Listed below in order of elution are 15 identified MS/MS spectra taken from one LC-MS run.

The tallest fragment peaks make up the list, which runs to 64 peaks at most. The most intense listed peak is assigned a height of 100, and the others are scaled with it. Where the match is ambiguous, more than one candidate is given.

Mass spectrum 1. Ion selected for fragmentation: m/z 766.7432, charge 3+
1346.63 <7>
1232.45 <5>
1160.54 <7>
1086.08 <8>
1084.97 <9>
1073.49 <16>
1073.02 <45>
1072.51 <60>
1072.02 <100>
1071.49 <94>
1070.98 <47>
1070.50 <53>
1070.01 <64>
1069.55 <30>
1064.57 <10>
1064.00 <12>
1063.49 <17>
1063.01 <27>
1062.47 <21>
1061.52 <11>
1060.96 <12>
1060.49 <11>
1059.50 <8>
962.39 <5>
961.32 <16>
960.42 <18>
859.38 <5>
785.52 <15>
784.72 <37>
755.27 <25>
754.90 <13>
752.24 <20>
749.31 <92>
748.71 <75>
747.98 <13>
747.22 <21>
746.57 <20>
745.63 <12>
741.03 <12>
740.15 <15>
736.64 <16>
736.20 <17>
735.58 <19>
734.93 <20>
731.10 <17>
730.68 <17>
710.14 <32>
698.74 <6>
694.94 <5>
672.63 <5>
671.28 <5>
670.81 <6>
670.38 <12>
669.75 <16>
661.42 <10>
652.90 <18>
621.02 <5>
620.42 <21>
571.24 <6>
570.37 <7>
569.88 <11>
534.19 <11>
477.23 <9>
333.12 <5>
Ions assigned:
784.72,b9++
1063.01,b14++
620.42,b6++
960.42,y8
731.10,y6
669.75,b7++
569.88,b5++
477.23,b3++
1059.50,y9
1160.54,y10
333.12,y3
859.38,y7
Leading candidate: (tmtpro)-K(tmtpro)SENATVTQC(cam)HTGTR
Confidence: 0.90
Lower-ranked matches: n/a

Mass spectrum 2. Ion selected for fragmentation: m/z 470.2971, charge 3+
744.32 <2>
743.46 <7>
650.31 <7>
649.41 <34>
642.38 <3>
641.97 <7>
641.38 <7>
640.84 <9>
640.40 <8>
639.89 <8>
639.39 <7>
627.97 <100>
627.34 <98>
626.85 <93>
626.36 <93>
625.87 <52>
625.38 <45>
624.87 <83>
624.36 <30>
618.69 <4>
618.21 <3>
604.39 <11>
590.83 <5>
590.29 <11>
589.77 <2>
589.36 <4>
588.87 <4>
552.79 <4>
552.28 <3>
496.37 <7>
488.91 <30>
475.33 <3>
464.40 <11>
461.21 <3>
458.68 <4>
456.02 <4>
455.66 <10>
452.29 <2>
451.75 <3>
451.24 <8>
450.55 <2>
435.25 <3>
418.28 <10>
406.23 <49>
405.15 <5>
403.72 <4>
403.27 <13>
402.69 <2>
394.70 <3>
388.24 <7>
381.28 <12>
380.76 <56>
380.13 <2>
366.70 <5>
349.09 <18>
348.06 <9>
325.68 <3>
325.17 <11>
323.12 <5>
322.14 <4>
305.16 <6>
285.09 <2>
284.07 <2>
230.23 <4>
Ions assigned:
380.76,b4++
649.41,y3
403.27,y4++
604.39,b3
464.40,precursor-H2O+++
418.28,b1
451.24,y1
650.31,y3 M+1
496.37,y6++
552.28,y2
475.33,b2
Leading candidate: (tmtpro)-IGERPTK(tmtpro)
Confidence: 0.90
Lower-ranked matches: n/a

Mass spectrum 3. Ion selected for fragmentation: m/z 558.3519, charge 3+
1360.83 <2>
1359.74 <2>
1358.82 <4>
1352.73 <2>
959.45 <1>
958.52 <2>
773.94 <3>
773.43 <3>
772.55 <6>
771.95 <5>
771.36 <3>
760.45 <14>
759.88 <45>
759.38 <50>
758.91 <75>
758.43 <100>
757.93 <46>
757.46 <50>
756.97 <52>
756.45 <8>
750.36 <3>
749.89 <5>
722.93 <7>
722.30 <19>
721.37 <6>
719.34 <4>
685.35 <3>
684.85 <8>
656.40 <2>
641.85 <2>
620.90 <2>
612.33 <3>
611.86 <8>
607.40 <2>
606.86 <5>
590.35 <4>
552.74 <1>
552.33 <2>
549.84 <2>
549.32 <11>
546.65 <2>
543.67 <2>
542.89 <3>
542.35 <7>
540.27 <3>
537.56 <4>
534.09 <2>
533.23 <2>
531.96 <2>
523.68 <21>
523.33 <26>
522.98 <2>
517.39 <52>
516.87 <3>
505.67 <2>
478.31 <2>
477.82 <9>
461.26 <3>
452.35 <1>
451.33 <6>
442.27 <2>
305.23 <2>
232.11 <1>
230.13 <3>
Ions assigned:
477.82,y3++
611.86,b6++
542.35,y4++
451.33,y1
606.86,y5++
719.34,b4
590.35,b3
461.26,b2
656.40,y6++
442.27,y2++
452.35,y1 M+1
Leading candidate: (tmtpro)-GVEEAK(tmtpro)K(tmtpro)
Confidence: 0.90
Lower-ranked matches: n/a

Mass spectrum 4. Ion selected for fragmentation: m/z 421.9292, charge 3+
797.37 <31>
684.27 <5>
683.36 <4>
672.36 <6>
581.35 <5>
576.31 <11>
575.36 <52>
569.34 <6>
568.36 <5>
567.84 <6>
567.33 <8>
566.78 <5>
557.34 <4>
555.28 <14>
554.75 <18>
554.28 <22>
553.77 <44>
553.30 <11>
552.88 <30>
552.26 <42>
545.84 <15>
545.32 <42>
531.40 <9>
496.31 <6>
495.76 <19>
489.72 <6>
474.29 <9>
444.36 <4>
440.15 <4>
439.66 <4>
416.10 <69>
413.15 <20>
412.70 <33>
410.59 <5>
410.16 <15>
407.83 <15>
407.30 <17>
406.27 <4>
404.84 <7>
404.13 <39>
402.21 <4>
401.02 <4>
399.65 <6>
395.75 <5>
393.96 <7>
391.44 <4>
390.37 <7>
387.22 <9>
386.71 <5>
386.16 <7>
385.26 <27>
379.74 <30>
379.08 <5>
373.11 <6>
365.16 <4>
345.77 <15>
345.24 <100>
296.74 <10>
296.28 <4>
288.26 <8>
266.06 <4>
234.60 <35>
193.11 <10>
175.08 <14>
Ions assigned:
345.24,b3++
416.10,precursor-H2O+++
575.36,y5
545.32,b7++
495.76,b6++
345.77,y6++
175.08,y1
576.31,y5 M+1
474.29,y4
387.22,y3
395.75,b4++
402.21,y7++
Leading candidate: (tmtpro)-RLDTSLVR
Confidence: 0.99
Lower-ranked matches: n/a

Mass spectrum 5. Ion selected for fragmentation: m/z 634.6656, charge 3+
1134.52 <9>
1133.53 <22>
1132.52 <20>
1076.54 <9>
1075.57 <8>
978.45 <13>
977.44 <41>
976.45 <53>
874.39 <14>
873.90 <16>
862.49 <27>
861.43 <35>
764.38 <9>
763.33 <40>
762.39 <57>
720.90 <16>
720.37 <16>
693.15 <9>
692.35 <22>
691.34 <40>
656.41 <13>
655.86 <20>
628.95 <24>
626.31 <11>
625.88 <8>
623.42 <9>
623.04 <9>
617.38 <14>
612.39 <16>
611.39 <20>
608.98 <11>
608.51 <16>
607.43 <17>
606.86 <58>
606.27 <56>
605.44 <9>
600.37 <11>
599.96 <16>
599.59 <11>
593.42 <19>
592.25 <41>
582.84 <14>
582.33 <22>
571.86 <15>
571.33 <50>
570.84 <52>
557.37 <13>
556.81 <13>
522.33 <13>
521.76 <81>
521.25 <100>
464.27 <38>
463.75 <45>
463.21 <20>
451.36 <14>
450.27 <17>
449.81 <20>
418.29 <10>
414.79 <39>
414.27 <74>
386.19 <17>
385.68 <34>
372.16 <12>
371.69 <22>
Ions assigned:
521.25,b8++
414.27,b6++
762.39,y7
606.27,b10++
976.45,y9
570.84,b9++
463.75,b7++
592.25,y5
977.44,y9 M+1
691.34,y6
861.43,y8
385.68,b5++
628.95,precursor-H2O+++
463.21,y4
1132.52,y11
655.86,b11++
593.42,y5 M+1
720.37,b12++
418.29,b1
605.44,a4
1075.57,y10
Leading candidate: (tmtpro)-LTGGHGVDVAVEC(cam)AGR
Confidence: 0.99
Lower-ranked matches: n/a

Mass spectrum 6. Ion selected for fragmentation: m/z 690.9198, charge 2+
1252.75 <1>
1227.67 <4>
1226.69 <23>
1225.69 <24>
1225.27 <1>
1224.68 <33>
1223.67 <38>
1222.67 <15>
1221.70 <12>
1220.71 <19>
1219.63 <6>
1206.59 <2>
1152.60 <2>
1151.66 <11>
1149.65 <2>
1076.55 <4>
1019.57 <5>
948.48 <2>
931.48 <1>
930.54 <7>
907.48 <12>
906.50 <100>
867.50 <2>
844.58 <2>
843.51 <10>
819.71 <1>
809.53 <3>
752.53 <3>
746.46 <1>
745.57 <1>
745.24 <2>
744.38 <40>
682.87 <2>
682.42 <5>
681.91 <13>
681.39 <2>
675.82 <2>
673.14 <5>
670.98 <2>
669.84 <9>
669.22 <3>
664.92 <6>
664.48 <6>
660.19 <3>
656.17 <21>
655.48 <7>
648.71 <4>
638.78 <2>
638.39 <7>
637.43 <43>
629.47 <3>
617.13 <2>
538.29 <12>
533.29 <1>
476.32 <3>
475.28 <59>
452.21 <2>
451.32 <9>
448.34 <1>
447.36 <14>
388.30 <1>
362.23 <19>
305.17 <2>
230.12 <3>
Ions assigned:
906.50,y6
475.28,b2
637.43,y3
744.38,b5
362.23,b1
447.36,a2
681.91,precursor-H2O++
907.48,y6 M+1
538.29,y2
843.51,b6
451.32,y1
930.54,b7
638.39,y3 M+1
1019.57,y7
476.32,b2 M+1
752.53,y4
629.47,b4
809.53,y5
745.24,b5 M+1
452.21,y1 M+1
844.58,b6 M+1
931.48,b7 M+1
Leading candidate: (tmtpro)-GLPGDVSK(tmtpro)
Confidence: 0.99
Lower-ranked matches: n/a

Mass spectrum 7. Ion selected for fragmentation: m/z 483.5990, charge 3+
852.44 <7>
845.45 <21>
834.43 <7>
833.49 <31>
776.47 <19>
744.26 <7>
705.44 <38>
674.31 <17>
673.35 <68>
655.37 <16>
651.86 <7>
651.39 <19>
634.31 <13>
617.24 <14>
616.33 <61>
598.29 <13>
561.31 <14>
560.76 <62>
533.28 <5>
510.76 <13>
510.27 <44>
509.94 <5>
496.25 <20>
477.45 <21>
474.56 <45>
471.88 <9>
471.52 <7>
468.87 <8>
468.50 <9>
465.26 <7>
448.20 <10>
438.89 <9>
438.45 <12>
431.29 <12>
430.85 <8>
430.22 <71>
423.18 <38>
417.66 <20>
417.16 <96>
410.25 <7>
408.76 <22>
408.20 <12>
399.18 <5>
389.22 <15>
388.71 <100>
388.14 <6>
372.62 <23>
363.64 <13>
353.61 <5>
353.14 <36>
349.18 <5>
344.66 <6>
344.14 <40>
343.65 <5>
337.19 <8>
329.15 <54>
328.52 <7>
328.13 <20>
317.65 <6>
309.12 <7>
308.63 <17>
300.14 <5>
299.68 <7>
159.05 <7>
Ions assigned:
388.71,b5++
417.16,b6++
430.22,y4
673.35,y6
560.76,b8++
616.33,y5
329.15,y3
510.27,b7++
705.44,b4
833.49,b6
372.62,y7++
776.47,b5
308.63,y5++
674.31,y6 M+1
655.37,y6-H2O
617.24,y5 M+1
634.31,b3
598.29,y5-H2O
408.20,y8++ or b6-H2O++
337.19,y6++
834.43,b6 M+1
299.68,y5-H2O++
744.26,y7
159.05,Imm-W
399.18,y8-H2O++
533.28,b2
Leading candidate: (tmtpro)-DLTAAGWTPGR
Confidence: 0.99
Lower-ranked matches: n/a

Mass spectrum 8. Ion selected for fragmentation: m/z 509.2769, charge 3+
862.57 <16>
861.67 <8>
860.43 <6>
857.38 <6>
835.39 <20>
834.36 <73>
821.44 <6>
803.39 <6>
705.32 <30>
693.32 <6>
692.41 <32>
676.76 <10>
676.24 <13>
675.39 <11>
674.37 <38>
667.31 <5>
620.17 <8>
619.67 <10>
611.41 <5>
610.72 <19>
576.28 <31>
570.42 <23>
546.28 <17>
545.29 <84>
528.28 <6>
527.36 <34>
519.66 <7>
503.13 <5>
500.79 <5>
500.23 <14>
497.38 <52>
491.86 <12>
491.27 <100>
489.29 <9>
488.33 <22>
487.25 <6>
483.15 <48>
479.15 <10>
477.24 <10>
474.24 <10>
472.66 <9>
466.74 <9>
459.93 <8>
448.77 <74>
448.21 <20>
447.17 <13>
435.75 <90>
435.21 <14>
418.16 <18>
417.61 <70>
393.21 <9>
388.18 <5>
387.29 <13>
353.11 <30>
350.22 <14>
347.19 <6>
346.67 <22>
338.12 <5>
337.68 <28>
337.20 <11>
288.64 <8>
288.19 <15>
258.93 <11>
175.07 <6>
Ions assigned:
491.27,b6++
545.29,y5
834.36,b5
417.61,b5++
692.41,y6
576.28,b3
705.32,b4
337.68,y6-H2O++
570.42,b8++
346.67,y6++
488.33,y4
835.39,b5 M+1
610.72,b9-H2O++
546.28,y5 M+1
288.19,y2
387.29,y3
676.24,b10++
447.17,b2
619.67,b9++
466.74,y8-H2O++
489.29,y4 M+1
519.66,b7++
821.44,y7
175.07,y1
803.39,y7-H2O
693.32,y6 M+1
667.31,b10-H2O++
388.18,y3 M+1
Leading candidate: (tmtpro)-AAEEEFGTVLR
Confidence: 0.99
Lower-ranked matches: n/a

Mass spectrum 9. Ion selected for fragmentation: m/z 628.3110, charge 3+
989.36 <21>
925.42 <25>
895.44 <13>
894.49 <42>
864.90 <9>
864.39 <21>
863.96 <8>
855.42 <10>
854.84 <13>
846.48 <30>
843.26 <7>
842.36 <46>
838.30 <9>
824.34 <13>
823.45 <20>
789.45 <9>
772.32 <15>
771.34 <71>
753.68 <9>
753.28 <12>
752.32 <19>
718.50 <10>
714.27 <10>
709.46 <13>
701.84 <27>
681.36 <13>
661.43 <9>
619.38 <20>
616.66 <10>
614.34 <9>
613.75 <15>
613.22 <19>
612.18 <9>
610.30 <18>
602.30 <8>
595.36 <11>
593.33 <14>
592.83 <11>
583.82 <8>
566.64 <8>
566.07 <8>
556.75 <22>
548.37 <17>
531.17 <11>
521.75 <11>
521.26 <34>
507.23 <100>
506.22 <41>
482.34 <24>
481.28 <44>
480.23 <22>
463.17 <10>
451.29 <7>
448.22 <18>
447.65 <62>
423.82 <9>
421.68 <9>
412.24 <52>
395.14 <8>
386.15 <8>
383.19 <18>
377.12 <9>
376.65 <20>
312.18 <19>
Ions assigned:
771.34,y6
447.65,b7++
412.24,b6++
842.36,y7
894.49,b7
521.26,b8++
556.75,b9++
989.36,y8
823.45,b6
752.32,b5
613.22,y4
312.18,y2
772.32,y6 M+1
681.36,b4
895.44,b7 M+1
854.84,b14++
824.34,b6 M+1
714.27,y5
421.68,y7++
566.64,y10++
843.26,y7 M+1
Leading candidate: (tmtpro)-TMSGAAAFAGTWDHR
Confidence: 0.99
Lower-ranked matches: n/a

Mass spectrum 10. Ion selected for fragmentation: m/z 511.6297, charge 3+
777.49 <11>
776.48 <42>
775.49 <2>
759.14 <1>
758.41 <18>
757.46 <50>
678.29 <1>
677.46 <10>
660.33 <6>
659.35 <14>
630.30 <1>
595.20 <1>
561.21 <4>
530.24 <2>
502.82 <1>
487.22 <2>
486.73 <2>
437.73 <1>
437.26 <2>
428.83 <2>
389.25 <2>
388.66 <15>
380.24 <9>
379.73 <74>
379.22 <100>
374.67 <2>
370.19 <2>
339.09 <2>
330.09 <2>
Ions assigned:
379.22,y7++
757.46,y7
776.48,b4
758.41,y7 M+1
388.66,b4++
659.35,b3-H2O
777.49,b4 M+1
677.46,b3
561.21,y5
370.19,y7-H2O++
678.29,b3 M+1
Leading candidate: (tmtpro)-VWSVPVDTAVR
Confidence: 0.90
Lower-ranked matches: n/a

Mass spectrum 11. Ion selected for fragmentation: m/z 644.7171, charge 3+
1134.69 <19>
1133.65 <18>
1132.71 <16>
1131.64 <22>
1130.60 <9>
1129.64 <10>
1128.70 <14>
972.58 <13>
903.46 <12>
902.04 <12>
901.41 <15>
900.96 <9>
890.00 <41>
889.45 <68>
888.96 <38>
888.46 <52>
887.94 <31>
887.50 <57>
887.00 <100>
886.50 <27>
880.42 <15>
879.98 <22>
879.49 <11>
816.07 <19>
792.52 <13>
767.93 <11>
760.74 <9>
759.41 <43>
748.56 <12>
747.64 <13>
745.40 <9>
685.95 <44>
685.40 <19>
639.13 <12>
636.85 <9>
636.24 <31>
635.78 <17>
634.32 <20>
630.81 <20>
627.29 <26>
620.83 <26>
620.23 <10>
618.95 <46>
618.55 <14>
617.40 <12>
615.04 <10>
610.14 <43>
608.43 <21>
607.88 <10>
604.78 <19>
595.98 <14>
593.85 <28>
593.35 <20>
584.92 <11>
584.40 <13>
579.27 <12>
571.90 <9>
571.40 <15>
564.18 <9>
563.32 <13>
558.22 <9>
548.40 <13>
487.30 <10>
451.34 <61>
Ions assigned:
759.41,b12++
886.50,b5-NH3
593.35,b9++
634.32,y5
685.40,b11++ or b3-H2O
563.32,y4
747.64,y6
972.58,y9
903.46,b5
879.49,b14++
Leading candidate: (tmtpro)-RLEVTGPGALAFLQR
Confidence: 0.99
Lower-ranked matches: n/a

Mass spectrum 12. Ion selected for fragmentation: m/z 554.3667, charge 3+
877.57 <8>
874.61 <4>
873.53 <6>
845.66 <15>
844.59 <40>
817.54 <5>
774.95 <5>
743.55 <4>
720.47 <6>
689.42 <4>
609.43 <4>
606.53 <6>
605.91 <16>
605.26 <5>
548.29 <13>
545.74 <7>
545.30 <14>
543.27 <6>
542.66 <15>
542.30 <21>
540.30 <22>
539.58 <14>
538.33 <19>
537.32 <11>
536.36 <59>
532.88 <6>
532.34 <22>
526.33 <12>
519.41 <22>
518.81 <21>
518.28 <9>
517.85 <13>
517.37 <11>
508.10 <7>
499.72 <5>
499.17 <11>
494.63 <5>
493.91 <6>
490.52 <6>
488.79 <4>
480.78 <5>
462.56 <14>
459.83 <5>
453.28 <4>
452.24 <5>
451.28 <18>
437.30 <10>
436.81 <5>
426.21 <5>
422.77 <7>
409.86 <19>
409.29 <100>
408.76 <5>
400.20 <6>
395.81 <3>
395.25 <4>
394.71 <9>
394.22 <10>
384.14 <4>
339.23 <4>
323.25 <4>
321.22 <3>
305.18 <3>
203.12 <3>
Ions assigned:
409.29,y5++
844.59,b5
451.28,y1
605.91,b9++
845.66,b5 M+1
462.56,b6-H2O++
720.47,y4
459.83,y6++
817.54,y5
452.24,y1 M+1
743.55,b4
Leading candidate: (tmtpro)-LIVLTPPATK(tmtpro)
Confidence: 0.90
Lower-ranked matches: n/a

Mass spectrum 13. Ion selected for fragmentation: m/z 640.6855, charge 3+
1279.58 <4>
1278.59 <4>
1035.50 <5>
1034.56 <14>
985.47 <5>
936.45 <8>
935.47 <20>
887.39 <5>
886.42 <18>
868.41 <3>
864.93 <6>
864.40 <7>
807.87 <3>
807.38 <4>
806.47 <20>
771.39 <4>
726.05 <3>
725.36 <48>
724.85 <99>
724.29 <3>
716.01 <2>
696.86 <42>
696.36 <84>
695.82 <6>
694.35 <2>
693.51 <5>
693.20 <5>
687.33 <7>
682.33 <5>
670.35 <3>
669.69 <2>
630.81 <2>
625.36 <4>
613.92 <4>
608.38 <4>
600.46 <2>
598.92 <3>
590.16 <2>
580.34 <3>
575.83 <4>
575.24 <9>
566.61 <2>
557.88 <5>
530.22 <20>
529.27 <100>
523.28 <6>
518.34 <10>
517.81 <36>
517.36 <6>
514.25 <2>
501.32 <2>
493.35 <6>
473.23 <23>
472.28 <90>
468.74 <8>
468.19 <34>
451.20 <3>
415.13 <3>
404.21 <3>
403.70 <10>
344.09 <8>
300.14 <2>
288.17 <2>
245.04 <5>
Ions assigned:
529.27,y5
724.85,b11++
472.28,y4
696.36,b10++
517.81,b7++
468.19,b6++
473.23,y4 M+1
530.22,y5 M+1
806.47,b5
935.47,b6
886.42,y8
1034.56,b7
403.70,b5++
575.24,b8++
936.45,b6 M+1
687.33,b10-H2O++
864.40,b14-H2O++
523.28,b2
493.35,y9++
887.39,y8 M+1
693.51,b4
985.47,y9
557.88,y10++
1035.50,b7 M+1
608.38,a3
1278.59,b9
771.39,y7
1279.58,b9 M+1
625.36,y6-NH3
807.38,b5 M+1
807.87,b13-H2O++
868.41,y8-H2O
288.17,y2
630.81,b9-H2O++
694.35,b4 M+1
Leading candidate: (tmtpro)-SMLGLEVDEIGPSLR
Confidence: 0.99
Lower-ranked matches: n/a

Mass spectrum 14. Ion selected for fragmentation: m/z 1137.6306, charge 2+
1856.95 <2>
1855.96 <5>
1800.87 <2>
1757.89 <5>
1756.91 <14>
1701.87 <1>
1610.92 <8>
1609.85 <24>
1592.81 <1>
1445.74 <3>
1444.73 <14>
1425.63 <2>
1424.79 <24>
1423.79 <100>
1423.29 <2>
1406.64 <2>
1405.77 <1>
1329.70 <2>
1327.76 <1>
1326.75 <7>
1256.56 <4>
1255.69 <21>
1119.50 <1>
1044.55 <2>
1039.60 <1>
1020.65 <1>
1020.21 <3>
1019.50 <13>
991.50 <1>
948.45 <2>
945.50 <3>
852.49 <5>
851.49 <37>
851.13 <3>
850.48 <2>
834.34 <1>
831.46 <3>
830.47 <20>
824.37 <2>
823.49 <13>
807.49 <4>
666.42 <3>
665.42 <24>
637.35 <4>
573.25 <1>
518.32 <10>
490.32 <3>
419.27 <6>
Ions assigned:
1423.79,y14
851.49,b4
1424.79,y14 M+1
665.42,b3
1609.85,y15
1255.69,y12
830.47,y8
1756.91,y16
1444.73,b10
1019.50,b6
823.49,a4
518.32,b2
1610.92,y15 M+1
1326.75,y13
419.27,b1
1757.89,y16 M+1
1855.96,y17
852.49,b4 M+1
637.35,a3
1256.56,y12 M+1
666.42,b3 M+1
831.46,y8 M+1
1445.74,b10 M+1
945.50,y9
490.32,a2
1406.64,y14-NH3
948.45,b5
1329.70,b9
1800.87,b14
1856.95,y17 M+1
1405.77,y14-H2O
1701.87,b13
1327.76,y13 M+1
1592.81,y15-NH3
Leading candidate: (tmtpro)-NVFWPAPNVDSGLVSLVR
Confidence: 0.99
Lower-ranked matches: n/a

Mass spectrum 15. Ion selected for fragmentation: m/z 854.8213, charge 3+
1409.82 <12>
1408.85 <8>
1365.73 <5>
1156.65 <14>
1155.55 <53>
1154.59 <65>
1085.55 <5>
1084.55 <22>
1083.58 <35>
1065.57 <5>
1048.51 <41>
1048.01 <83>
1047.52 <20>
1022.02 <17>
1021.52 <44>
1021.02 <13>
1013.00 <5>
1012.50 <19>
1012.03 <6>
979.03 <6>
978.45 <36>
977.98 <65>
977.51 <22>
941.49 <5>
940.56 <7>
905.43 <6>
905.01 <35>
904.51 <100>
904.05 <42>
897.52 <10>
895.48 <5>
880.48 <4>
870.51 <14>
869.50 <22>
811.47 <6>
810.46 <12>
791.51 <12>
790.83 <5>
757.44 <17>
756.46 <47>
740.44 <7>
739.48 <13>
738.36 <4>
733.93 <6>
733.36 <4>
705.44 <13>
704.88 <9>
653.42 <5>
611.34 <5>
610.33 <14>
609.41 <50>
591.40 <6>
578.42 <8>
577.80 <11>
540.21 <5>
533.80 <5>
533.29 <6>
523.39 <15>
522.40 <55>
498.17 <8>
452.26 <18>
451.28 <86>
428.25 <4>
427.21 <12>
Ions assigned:
451.28,y1
1154.59,b8
977.98,b15++
522.40,y2
1155.55,b8 M+1
609.41,y3
756.46,y4
1021.52,b16++
904.05,b14++
1083.58,b7
869.50,y5
1084.55,b7 M+1
1047.52,b17-H2O++
452.26,y1 M+1
757.44,y4 M+1
523.39,y2 M+1
610.33,y3 M+1
870.51,y5 M+1
739.48,b4
810.46,b5
577.80,b8++
897.52,b6
704.88,y10++
1408.85,y10
811.47,b5 M+1
1012.03,b16-H2O++
591.40,y3-H2O
790.83,b12++
1065.57,b7-H2O
738.36,y4-H2O
733.36,b11++
Leading candidate: (tmtpro)-TYAVASWAPITDIIFSAK(tmtpro)
Confidence: 0.99
Lower-ranked matches: n/a

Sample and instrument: Origin (species): Streptomyces formicae. Sample conditions: material: whole-cell biomass; medium: SFM agar; time: 5 days growth. The digestion used trypsin. Spectra were acquired by CID fragmentation; the instrument was Orbitrap Eclipse. Fragments were measured at unit resolution, so match them within 0.5 m/z.